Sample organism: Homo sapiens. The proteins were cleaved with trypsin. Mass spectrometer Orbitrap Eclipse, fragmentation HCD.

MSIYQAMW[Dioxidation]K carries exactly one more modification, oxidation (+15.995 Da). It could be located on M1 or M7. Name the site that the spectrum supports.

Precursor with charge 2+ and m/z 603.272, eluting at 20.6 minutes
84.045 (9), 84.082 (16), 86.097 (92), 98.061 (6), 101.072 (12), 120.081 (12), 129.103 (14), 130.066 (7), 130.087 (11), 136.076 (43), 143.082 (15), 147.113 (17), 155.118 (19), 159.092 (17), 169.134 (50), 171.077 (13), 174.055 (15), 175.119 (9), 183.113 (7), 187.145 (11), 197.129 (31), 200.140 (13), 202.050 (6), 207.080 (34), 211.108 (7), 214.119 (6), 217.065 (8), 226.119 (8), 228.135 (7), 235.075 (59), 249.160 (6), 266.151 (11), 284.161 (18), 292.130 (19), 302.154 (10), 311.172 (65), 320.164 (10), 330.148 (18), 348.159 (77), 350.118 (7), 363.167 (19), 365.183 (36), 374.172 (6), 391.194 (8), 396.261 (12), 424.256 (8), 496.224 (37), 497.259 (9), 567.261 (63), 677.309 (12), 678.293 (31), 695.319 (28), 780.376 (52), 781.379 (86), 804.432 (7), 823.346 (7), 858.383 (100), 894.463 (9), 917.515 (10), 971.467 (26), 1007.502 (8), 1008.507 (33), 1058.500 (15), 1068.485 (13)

Localization to M1 is in line with b2 at 235.075, y4 at 567.261 and y6 at 858.383; localization to M7 is not. Modified at M1: M[Oxidation]SIYQAMW[Dioxidation]K.

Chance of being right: 90%
Fragment annotation:
858.383: y6
86.097: imm(L/I)
348.159: b3
567.261: y4
235.075: b2
136.076: imm(Y)
496.224: y3
365.183: y2
207.080: a2
678.293: y5-NH3
695.319: y5
971.467: y7
292.130: internal YQ
363.167: internal YQA
284.161: b3-CH4SO
330.148: b3-H2O
147.113: y1
159.092: imm(W)
84.082: imm(K-NH3)
1058.500: y8
129.103: y1-H2O
171.077: b2-CH4SO
101.072: imm(Q)
130.087: y1-NH3
320.164: a3
84.045: imm(Q-NH3)
217.065: b2-H2O
823.346: b7-H2O
350.118: internal MW[Dioxidation]